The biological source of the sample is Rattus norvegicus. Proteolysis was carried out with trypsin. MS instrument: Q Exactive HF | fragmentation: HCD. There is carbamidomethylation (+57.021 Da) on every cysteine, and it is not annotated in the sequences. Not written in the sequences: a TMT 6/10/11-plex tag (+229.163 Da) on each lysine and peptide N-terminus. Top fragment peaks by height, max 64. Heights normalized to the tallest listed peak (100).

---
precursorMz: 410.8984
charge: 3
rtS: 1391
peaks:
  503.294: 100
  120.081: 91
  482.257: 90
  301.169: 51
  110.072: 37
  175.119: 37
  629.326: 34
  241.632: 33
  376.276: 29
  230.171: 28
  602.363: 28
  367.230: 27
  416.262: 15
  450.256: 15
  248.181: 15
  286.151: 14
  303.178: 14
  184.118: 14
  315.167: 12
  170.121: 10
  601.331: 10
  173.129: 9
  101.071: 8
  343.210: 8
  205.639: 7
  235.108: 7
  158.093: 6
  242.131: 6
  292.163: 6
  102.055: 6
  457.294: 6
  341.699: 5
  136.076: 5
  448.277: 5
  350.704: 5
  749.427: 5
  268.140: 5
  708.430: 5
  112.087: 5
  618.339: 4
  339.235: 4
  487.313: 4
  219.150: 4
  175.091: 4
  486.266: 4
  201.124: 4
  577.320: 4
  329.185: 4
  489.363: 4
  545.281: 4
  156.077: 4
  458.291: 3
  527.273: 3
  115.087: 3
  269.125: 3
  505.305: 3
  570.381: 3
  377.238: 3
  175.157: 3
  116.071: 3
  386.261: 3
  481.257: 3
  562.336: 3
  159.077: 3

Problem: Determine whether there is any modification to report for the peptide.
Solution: No, none to report.

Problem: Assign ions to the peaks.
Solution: 175.12 (y1+ +R), 303.18 (y2+ +Q), 416.26 (y3+ +L), 503.29 (y4+ +S), 602.36 (y5+ +V), 749.43 (y6+ +F), 367.23 (b1+ +H), 184.12 (b1++), 482.26 (b2+ +D), 241.63 (b2++), 629.33 (b3+ +F), 315.17 (b3++), 158.09 (y1-NH3+), 286.15 (y2-NH3+), 486.27 (y4-NH3+), 339.24 (a1+), 601.33 (a3+), 173.13 (internal-SL-CO), 201.12 (internal-SL), 101.07 (imm Q), 110.07 (imm H), 112.09 (imm R-NH3), 120.08 (imm F), 230.17 (intact tag)

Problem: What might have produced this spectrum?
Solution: HDFVSLQR 99%

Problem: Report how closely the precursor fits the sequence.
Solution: Computed m/z 410.8979, giving +1.1 ppm error.